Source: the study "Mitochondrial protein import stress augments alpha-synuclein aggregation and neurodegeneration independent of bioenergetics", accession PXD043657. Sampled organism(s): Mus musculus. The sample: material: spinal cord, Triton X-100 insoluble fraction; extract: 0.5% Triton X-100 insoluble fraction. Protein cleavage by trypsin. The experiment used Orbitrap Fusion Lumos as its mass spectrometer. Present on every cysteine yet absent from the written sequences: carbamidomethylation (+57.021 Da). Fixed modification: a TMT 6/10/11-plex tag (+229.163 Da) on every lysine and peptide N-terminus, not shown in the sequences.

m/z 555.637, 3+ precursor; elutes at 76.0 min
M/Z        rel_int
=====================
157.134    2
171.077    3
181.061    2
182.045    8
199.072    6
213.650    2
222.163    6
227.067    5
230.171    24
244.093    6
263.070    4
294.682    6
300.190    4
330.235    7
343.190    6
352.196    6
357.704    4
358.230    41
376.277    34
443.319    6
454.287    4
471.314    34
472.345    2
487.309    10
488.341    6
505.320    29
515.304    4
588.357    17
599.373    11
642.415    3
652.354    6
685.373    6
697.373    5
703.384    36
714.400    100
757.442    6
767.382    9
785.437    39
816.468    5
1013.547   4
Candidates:
* QIQDAIDM(ox)EK (99%)
Modified residues: oxidation on M8
Formula: C65[13C]8H123N15[15N]2O24S
Calculated monoisotopic mass: 1663.8857 Da
Matched intensity: 84%
Cleavages seen: 9 of 9
Taxon: Mus musculus
Order not shown by the fragments: none
Identified fragments: 714.40 b4, 358.23 b1, 785.44 b5, 703.38 y4-CH4SO, 376.28 y1, 471.31 b2, 505.32 y2, 230.17 intact tag, 588.36 y3-CH4SO, 599.37 b3, 487.31 y2-H2O, 767.38 y4, 330.24 a1, 757.44 a5, 443.32 a2, 244.09 int. QD, 652.35 y3, 816.47 y5-CH4SO, 697.37 b4-NH3, 1013.55 b7, 454.29 b2-NH3, 263.07 int. DM(ox)